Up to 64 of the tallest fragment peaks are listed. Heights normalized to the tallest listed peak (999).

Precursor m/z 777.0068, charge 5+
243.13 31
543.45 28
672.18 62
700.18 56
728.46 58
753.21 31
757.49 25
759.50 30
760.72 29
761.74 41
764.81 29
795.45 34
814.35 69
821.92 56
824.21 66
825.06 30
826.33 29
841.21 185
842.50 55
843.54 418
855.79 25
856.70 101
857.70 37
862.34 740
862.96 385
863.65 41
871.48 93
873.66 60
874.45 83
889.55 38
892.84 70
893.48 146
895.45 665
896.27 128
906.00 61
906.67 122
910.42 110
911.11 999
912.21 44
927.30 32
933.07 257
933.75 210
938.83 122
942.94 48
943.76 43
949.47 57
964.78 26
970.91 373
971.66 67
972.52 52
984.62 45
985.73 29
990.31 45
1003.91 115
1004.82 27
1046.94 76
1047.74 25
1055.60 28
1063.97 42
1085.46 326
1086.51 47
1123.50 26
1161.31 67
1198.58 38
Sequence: IEASDLDEVLLVGGSTRM[Oxidation]PAVQSM[Oxidation]IEHTLNKKPNR
Reliability: 0.95
Alternatives: none in contention
Modifications: oxidation on M18 and oxidation on M24
Elemental formula: C164H278N48O56S2
Theoretical neutral mass: 3879.9823 Da
Share of listed intensity explained: 41%
Cleavages seen: 7 of 34
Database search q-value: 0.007
Observed mass: 3879.998 Da
Annotated peaks:
  862.34 y23+++
  895.45 y24+++
  843.54 y22+++
  970.91 y26+++ or y8+
  1085.46 b10+ or b21++
  933.07 y25+++
  1003.91 y27+++
  856.70 y14++ or y23-NH3+++
  990.31 y17++
  1198.58 b11+
  243.13 b2+

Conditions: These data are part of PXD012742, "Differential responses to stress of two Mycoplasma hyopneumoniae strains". Species listed for the study: Mesomycoplasma hyopneumoniae J and Mesomycoplasma hyopneumoniae 7448. The protein sample was treated with trypsin for digestion. Setup: LTQ Orbitrap Elite, CID. Low-resolution MS/MS; allow 0.5 m/z on fragment masses.